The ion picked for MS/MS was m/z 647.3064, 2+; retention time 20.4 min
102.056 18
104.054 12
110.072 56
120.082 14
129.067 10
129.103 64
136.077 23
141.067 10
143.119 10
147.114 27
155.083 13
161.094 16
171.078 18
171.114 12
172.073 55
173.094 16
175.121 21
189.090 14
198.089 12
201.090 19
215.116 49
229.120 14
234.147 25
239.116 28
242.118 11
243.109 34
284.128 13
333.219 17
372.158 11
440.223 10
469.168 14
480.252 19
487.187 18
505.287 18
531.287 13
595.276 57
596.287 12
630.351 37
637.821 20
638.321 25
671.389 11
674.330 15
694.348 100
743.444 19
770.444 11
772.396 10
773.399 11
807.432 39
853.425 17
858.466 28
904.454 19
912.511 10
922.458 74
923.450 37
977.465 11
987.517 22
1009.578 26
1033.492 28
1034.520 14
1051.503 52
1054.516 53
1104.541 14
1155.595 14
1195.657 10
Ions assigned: 147.11 = y(1), 234.15 = y(2), 333.22 = y(3), 480.25 = y(4), 595.28 = y(5), 694.35 = y(6), 807.43 = y(7), 922.46 = y(8), 1051.50 = y(9), 172.07 = b(3), 243.11 = b(4), 372.16 = b(5), 487.19 = b(6), 129.10 = y(1)-H2O, 630.35 = y(6)-CH4SO, 858.47 = y(8)-CH4SO, 904.45 = y(8)-H2O, 1033.49 = y(9)-H2O, 1104.54 = y(10)-H2O, 469.17 = b(6)-H2O, 215.12 = a(4), 129.07 = internal-GA, 173.09 = internal-AE-CO, 201.09 = internal-AE, 229.12 = internal-DI, 102.06 = Imm-E, 104.05 = Imm-M
Plausible peptides:
1. GGGAEDIVDM[Oxidation]VSK: 99%
Modified residues: oxidation on M10; Calculated monoisotopic mass: 1292.5918 Da; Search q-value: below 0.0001; Species: Acididesulfobacillus acetoxydans; Measured neutral mass: 1292.598 Da

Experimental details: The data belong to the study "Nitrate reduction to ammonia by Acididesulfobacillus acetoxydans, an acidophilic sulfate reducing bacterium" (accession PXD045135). Sample species: Acididesulfobacillus acetoxydans. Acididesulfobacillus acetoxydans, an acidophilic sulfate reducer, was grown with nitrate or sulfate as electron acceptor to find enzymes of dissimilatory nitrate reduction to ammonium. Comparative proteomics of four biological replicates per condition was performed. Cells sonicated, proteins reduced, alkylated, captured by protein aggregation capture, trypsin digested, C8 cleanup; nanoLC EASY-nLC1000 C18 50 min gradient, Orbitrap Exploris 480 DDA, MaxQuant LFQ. The sample: strain: DSM 29876; material: cells; medium: anoxic basal medium with glycerol and yeast extract; time: mid-exponential phase; treatment: nitrate as electron acceptor (20 mM nitrate). Digestion enzyme: trypsin. Fragment spectra were generated by HCD and measured on Orbitrap Exploris 480.